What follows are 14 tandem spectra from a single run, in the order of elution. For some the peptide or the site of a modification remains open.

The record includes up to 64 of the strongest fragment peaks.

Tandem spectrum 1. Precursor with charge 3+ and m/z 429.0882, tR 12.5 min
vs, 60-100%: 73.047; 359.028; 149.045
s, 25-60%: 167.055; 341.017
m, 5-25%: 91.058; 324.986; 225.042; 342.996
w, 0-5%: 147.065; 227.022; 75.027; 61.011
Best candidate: no reliable match
Observed mass: 1284.243 Da

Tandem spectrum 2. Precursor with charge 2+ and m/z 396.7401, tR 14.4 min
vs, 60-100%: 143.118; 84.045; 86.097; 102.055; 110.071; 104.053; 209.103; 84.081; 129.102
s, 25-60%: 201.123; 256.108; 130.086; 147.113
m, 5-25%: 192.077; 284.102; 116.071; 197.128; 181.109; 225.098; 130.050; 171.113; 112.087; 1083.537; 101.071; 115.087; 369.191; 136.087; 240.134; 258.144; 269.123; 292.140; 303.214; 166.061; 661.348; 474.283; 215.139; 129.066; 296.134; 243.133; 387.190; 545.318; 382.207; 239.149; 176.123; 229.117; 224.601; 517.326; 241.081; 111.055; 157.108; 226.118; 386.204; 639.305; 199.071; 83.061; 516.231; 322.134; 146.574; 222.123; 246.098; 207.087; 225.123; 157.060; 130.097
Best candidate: RFAVATK
Probability correct: 0.40
Observed mass: 791.466 Da
Marked peaks:
- imm. K-NH3, 84.081
- imm. R-NH3, 112.087
- y1-H2O, 129.102
- y1-NH3, 130.086
- y1, 147.113
- y4-NH3²⁺, 201.123
- b4, 474.283
- a5, 517.326
- b5, 545.318

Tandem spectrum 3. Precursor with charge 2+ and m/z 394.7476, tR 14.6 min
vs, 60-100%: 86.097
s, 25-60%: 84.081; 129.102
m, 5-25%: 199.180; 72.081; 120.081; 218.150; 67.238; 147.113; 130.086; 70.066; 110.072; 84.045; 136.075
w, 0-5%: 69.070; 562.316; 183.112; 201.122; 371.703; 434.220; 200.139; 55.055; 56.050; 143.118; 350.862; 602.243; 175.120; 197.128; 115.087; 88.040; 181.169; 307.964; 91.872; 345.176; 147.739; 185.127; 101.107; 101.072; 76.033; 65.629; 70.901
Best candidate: KLISEAK
Probability correct: 0.35
Observed mass: 787.481 Da
Marked peaks:
- imm. E-H2O, 84.045
- imm. K-NH3, 84.081
- imm. L/I, 86.097
- a1, 101.107
- y1-H2O, 129.102
- y1-NH3, 130.086
- y1, 147.113
- y2-H2O, 200.139
- y2-NH3, 201.122
- y2, 218.150
- y4, 434.220

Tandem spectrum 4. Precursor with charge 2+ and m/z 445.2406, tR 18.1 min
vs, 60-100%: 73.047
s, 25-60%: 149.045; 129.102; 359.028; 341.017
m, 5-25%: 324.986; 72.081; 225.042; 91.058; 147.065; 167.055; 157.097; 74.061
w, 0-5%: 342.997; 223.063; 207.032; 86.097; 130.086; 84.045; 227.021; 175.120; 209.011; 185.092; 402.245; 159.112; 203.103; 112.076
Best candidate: unidentified
Observed mass: 888.467 Da

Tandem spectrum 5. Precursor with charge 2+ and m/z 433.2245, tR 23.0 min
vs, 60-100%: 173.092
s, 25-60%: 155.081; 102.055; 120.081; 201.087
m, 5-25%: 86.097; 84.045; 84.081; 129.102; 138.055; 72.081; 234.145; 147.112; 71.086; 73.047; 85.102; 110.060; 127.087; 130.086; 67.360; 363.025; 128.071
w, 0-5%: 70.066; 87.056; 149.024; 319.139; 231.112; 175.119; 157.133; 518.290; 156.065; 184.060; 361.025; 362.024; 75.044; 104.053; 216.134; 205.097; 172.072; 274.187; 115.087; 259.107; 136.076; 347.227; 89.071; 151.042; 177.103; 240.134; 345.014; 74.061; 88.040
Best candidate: AEFGNISK
Probability correct: 0.70
Observed mass: 864.434 Da
Marked peaks:
- imm. E-H2O, 84.045
- imm. K-NH3, 84.081
- imm. L/I, 86.097
- imm. N, 87.056
- imm. E, 102.055
- imm. F, 120.081
- y1-H2O, 129.102
- y1-NH3, 130.086
- y1, 147.112
- internal GN, 172.072
- a2, 173.092
- internal FG-CO, 177.103
- b2, 201.087
- internal FG, 205.097
- y2-H2O, 216.134
- y2, 234.145
- internal FGN, 319.139
- y3, 347.227
- y5, 518.290

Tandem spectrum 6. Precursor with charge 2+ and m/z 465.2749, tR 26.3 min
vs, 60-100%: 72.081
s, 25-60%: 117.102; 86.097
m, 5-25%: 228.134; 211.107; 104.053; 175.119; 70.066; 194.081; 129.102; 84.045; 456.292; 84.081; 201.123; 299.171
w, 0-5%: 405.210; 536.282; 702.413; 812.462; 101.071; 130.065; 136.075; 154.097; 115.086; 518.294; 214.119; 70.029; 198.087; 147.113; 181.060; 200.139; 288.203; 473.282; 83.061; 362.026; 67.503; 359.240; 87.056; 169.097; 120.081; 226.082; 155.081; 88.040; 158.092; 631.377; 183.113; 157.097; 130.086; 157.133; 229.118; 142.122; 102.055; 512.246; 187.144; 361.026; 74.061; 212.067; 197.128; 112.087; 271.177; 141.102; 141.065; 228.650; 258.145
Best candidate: VQALITER
Probability correct: 0.75
Observed mass: 928.535 Da
Marked peaks:
- imm. V, 72.081
- imm. T, 74.061
- imm. E-H2O, 84.045
- imm. L/I, 86.097
- imm. Q, 101.071
- imm. E, 102.055
- imm. R-NH3, 112.087
- y1-NH3, 158.092
- y1, 175.119
- a2, 200.139
- b2-NH3, 211.107
- b2, 228.134
- a3, 271.177
- b3, 299.171
- y3, 405.210
- y4, 518.294
- y5, 631.377
- y6, 702.413
- y7-H2O, 812.462

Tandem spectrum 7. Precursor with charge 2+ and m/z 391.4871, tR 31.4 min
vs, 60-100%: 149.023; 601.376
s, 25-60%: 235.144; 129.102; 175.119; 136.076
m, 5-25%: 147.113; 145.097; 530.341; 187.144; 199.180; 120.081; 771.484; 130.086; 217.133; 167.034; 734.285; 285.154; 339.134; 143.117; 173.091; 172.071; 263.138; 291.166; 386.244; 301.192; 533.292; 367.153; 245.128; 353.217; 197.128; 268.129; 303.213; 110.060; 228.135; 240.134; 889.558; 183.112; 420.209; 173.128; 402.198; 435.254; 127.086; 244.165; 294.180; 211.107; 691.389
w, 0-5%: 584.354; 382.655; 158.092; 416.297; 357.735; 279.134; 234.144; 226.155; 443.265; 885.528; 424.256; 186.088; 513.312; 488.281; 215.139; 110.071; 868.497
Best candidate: not identified
Observed mass: 780.960 Da

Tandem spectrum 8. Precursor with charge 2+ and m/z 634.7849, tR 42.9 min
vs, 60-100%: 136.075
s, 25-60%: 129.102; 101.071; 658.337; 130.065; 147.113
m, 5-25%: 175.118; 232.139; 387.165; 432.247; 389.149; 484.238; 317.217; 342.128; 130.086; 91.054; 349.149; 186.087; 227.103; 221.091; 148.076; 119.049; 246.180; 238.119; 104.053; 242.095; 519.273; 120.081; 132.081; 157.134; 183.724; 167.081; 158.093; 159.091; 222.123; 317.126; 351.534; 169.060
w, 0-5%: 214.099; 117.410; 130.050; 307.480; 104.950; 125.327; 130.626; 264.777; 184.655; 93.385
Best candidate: YGQMMPEDGLK
Probability correct: 0.85
Calculated mass: 1267.5577 Da
Mass error: -1.9 ppm
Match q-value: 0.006
Source protein: D-malate dehydrogenase (decarboxylating) (BG04_4258, A0A0B6AIL2)
Organism: Priestia megaterium
Observed mass: 1267.555 Da
Marked peaks:
- imm. Q, 101.071
- imm. M, 104.053
- y1-H2O, 129.102
- y1-NH3, 130.086
- imm. Y, 136.075
- y1, 147.113
- b2, 221.091
- internal GQM, 317.126
- y3, 317.217
- internal PED, 342.128
- b3, 349.149
- y4, 432.247
- y6, 658.337

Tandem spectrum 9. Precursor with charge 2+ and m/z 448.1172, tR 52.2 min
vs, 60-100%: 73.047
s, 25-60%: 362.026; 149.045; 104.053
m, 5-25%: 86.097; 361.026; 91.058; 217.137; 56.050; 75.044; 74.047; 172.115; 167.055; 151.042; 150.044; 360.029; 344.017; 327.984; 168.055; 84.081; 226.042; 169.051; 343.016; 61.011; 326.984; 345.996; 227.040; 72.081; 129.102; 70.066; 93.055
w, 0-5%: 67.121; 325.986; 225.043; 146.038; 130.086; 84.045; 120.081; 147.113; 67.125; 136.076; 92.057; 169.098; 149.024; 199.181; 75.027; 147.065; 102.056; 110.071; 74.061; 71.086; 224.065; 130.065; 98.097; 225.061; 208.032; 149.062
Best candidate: not identified
Observed mass: 894.220 Da

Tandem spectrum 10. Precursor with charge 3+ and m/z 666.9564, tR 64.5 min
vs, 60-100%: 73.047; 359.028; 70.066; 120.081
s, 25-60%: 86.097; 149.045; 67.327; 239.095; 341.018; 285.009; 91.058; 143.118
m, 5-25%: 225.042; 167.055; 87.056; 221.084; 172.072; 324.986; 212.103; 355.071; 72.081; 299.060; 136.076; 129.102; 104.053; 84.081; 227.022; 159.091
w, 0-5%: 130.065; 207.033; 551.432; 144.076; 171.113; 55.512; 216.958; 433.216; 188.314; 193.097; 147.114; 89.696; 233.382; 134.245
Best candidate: unassigned
Observed mass: 1997.847 Da

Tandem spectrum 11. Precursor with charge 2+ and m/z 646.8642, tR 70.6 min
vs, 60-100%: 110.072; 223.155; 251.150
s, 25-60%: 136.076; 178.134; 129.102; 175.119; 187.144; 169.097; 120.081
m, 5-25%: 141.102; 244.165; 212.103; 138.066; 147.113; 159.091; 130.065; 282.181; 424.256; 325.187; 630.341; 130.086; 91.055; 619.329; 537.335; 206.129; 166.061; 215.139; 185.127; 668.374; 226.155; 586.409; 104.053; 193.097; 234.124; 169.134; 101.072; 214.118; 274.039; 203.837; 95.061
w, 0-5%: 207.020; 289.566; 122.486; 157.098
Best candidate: HLPNLVIMMPK
Probability correct: 0.80
Observed mass: 1291.714 Da
Marked peaks:
- imm. M, 104.053
- imm. H, 110.072
- y1-H2O, 129.102
- y1-NH3, 130.086
- y1, 147.113
- a2, 223.155
- y2-H2O, 226.155
- y2, 244.165
- b2, 251.150
- internal LPN, 325.187
- internal PNLV, 424.256
- y5, 619.329

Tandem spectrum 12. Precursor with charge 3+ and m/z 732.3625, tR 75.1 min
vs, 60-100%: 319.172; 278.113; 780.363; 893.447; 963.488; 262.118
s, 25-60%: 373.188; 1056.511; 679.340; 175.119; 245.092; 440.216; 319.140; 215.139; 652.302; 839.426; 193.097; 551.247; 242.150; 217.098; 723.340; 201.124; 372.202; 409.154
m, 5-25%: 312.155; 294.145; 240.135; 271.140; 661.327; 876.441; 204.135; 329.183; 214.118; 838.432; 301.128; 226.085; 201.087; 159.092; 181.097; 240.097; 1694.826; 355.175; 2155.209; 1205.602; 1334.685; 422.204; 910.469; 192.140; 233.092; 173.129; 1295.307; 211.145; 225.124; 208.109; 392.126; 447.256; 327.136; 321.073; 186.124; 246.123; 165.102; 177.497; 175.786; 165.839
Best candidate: unknown
Observed mass: 2194.066 Da
Some peaks fit a peptide that may have been co-isolated: YNMYLGAAFDGSR, 2+, precursor 732.83. Ions: y1 175.119, b2 278.113, y3 319.172, b3 409.154, y6 652.302, y7 723.340, y8 780.363, y9 893.447, y10 1056.511

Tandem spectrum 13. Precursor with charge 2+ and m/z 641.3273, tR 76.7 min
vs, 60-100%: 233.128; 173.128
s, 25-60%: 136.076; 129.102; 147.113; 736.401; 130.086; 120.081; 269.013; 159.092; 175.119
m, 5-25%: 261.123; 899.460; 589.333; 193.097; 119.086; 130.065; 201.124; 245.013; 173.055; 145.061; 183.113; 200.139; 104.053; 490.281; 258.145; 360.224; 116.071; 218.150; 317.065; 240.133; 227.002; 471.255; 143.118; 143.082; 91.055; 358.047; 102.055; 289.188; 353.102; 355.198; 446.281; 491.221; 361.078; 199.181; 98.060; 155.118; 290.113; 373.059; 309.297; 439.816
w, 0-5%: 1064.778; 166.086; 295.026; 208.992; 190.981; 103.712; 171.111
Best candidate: unknown
Observed mass: 1280.640 Da

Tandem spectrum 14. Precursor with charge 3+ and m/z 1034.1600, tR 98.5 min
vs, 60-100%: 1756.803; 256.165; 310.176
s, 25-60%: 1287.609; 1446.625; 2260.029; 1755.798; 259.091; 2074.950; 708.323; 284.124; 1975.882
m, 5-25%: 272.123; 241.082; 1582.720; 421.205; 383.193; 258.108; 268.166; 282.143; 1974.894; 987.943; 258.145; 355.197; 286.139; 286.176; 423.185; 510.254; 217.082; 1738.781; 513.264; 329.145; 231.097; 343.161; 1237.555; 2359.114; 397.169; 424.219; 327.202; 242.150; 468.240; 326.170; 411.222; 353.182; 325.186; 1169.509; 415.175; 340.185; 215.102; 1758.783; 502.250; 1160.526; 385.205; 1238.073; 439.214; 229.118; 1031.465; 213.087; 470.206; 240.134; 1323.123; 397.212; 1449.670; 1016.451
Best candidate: EEISEVYAGDIAAAVGLKDTSTGDTLCDEK
Probability correct: 0.60
Observed mass: 3099.458 Da
Marked peaks:
- a2, 231.097
- b2-H2O, 241.082
- y2-H2O, 258.145
- b2, 259.091
- y6, 708.323
- y11, 1169.509
- y15, 1582.720

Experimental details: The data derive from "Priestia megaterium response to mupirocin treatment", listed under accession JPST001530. Taxonomy: Priestia megaterium NBRC 15308 = ATCC 14581. Recorded for this sample: strain: NBRC 15308 (ATCC 14581). Peptides were produced with trypsin as the protease. MS instrument: Q Exactive.